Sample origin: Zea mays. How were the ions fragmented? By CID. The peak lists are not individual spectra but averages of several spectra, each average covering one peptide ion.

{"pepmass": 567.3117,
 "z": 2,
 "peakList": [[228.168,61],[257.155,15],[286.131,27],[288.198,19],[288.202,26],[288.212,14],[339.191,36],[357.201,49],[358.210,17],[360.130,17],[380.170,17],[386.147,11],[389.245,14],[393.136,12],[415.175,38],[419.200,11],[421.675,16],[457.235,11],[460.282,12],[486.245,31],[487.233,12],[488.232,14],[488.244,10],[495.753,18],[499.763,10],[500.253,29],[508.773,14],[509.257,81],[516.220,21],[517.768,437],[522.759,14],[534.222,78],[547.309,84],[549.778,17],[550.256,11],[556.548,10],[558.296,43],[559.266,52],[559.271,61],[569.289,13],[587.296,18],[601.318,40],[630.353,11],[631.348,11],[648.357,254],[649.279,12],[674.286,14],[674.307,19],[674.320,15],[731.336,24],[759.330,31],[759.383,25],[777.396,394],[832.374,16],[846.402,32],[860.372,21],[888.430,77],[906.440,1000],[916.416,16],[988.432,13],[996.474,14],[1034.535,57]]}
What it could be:
* VKEETSATIR [99%]
Calculated mass: 1132.6088 Da
Intensity explained: 79%
Cleavages seen: 8 of 9
Stretches of unproven order: I9-R10
Labelled peaks:
228.168 → b2
288.202 → y2
339.191 → b3-H2O
357.201 → b3
358.210 → b3 iso1
360.130 → EET internal
389.245 → y3
460.282 → y4
486.245 → b4
488.232 → KEET internal
508.773 → y9-H2O 2+
509.257 → y9-NH3 2+
517.768 → y9 2+
547.309 → y5
558.296 → prec-H2O 2+
569.289 → b5-H2O
587.296 → b5
630.353 → y6-H2O
648.357 → y6
674.320 → b6
759.383 → y7-H2O
777.396 → y7
846.402 → b8
888.430 → y8-H2O
906.440 → y8
1034.535 → y9